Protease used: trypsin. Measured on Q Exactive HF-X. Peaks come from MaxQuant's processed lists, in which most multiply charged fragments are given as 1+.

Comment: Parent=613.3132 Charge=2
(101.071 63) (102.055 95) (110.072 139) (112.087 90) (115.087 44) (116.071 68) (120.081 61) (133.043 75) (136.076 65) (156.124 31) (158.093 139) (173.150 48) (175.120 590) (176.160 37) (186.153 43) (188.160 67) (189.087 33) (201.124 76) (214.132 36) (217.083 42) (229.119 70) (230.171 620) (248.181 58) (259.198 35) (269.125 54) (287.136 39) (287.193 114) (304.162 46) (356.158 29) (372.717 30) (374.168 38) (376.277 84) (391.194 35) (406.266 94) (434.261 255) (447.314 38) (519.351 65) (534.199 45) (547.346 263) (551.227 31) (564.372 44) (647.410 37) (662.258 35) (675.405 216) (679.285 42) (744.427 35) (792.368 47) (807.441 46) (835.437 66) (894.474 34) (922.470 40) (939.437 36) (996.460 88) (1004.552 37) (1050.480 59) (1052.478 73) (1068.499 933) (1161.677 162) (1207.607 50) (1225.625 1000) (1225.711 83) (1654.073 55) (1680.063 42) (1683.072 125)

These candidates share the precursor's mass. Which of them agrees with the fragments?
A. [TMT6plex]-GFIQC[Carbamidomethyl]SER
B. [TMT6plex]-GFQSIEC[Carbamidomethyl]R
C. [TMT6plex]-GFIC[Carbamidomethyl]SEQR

The peptide is [TMT6plex]-GFIQC[Carbamidomethyl]SER (A).

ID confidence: near certain, 99%
Peak identities: y1 (175.12), y2 (304.16), y3 (391.19), y4 (551.23), y5 (679.29), y6 (792.37), y7 (939.44), b1 (287.19), b2 (434.26), b3 (547.35), b4 (675.41), b5 (835.44), b6 (922.47), y1-NH3 (158.09), y2-NH3 (287.14), y3-NH3 (374.17), y4-NH3 (534.20), y5-NH3 (662.26), a1 (259.20), a2 (406.27), a3 (519.35), a4 (647.41), a5 (807.44), a6 (894.47), precursor (1225.63), imm Q (101.07), imm E (102.06), imm R-NH3 (112.09), imm F (120.08), imm C(cam) (133.04), intact tag (230.17)